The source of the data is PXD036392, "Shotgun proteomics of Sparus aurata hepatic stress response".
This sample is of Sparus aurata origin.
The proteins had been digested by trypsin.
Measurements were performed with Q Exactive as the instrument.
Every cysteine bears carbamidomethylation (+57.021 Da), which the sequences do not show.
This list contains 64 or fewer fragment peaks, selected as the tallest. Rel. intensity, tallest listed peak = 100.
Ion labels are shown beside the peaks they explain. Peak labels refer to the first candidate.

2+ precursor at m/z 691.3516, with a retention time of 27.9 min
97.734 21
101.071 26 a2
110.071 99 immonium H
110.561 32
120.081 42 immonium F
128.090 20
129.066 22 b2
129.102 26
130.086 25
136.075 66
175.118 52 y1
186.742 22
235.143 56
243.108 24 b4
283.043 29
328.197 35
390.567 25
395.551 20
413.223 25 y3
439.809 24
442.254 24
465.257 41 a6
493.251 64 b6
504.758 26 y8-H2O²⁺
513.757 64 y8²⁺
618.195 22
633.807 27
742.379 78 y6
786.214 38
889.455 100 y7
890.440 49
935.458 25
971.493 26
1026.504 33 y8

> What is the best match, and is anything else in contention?
AGGGIHFTVEHTR - 99%